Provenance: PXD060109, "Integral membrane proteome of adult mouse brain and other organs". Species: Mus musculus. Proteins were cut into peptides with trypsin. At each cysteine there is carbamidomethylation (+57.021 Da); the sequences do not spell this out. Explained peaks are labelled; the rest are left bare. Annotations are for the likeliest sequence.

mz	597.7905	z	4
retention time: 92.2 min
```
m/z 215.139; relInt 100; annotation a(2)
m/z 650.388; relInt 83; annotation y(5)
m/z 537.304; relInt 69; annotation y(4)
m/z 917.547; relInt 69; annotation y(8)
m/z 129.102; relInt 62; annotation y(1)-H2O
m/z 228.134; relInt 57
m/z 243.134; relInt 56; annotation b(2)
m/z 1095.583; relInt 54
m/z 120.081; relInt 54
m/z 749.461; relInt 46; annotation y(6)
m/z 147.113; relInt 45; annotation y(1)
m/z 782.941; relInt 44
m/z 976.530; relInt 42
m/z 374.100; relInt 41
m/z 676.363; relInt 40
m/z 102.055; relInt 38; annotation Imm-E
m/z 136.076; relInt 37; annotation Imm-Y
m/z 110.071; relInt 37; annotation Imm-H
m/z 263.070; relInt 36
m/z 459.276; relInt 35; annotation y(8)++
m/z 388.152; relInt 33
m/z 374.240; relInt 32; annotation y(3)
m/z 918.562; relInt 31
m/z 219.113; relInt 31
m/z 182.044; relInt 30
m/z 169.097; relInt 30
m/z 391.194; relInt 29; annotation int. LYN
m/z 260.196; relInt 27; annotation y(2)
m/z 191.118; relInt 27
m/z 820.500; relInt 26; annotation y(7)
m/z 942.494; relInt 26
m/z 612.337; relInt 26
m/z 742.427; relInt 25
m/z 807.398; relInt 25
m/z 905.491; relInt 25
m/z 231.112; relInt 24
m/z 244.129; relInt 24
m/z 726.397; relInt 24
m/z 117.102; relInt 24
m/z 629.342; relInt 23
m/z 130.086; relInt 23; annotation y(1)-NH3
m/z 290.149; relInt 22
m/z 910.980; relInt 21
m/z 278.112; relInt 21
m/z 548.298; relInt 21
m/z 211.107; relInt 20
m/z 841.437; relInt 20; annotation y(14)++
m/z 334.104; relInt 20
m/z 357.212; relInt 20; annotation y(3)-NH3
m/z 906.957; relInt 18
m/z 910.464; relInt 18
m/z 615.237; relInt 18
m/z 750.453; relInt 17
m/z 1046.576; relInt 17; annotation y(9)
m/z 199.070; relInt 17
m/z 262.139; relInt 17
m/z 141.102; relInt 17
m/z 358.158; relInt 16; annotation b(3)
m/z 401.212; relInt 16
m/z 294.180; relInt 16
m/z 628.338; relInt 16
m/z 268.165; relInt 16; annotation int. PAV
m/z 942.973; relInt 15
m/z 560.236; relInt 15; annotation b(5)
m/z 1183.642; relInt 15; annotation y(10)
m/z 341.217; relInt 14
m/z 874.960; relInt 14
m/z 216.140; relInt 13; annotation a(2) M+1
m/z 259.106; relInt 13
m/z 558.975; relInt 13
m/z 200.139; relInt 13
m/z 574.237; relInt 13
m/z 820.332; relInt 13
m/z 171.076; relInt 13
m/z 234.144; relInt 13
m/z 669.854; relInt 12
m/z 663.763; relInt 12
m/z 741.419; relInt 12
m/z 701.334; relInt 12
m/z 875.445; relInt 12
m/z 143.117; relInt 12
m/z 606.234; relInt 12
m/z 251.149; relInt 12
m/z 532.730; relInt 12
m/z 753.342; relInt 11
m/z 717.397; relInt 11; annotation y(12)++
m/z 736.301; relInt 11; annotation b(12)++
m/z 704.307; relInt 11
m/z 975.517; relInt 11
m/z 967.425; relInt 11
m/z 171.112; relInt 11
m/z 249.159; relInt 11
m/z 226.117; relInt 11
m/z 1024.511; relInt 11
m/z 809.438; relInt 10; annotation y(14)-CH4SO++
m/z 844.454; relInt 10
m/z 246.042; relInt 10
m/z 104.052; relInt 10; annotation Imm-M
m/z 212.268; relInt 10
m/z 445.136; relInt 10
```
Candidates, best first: {"IEDMAM(ox)M(ox)THLHEPAVLYNLK": 0.50, "IEDM(ox)AMM(ox)THLHEPAVLYNLK": 0.45, "IEDM(ox)AM(ox)MTHLHEPAVLYNLK": 0.05}
Positional isomers that this scan does not fully resolve.
Precursor neutral mass: 2387.133 Da